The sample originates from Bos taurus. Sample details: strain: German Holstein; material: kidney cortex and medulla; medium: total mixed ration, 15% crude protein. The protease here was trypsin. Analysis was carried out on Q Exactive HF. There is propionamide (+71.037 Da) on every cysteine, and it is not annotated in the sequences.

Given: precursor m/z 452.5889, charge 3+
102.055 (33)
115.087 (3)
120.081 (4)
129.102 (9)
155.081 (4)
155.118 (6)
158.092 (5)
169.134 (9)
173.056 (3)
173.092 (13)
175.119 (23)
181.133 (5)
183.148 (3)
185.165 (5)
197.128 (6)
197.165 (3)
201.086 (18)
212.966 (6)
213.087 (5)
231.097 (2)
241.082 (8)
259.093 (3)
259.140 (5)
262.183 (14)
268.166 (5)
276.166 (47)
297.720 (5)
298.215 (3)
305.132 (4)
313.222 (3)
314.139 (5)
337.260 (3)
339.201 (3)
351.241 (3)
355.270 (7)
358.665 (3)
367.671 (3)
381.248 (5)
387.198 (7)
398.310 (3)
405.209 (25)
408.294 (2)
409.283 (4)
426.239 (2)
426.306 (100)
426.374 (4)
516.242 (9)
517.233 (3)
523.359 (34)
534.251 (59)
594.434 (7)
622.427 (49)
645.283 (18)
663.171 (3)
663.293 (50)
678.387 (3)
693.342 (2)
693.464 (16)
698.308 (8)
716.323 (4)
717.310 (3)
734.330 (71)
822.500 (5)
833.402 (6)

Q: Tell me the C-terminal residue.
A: That is arginine (R).

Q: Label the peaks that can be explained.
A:
m/z 175.119: y1 +R
m/z 276.166: y2 +T
m/z 405.209: y3 +E
m/z 534.251: y4 +E
m/z 663.293: y5 +E
m/z 734.330: y6 +A
m/z 367.671: y6^2
m/z 833.402: y7 +V
m/z 355.270: b3 +KLI
m/z 426.306: b4 +A
m/z 523.359: b5 +P
m/z 262.183: b5^2
m/z 622.427: b6 +V
m/z 693.464: b7 +A
m/z 822.500: b8 +E
m/z 158.092: y1-NH3
m/z 259.140: y2-NH3
m/z 387.198: y3-H2O
m/z 516.242: y4-H2O
m/z 645.283: y5-H2O
m/z 716.323: y6-H2O
m/z 717.310: y6-NH3
m/z 358.665: y6-H2O^2
m/z 337.260: b3-H2O
m/z 169.134: b3-H2O^2
m/z 408.294: b4-H2O
m/z 409.283: b4-NH3
m/z 398.310: a4
m/z 594.434: a6
m/z 173.092: int AE-CO
m/z 197.128: int PV
m/z 201.086: int AE
m/z 213.087: int ET-H2O
m/z 231.097: int ET
m/z 241.082: int EE-H2O
m/z 259.093: int EE
m/z 268.166: int APV
m/z 339.201: int APVA
m/z 381.248: int IAPV
m/z 102.055: immonium E

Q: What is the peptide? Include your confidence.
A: KLIAPVAEEETR
Probability correct: 0.99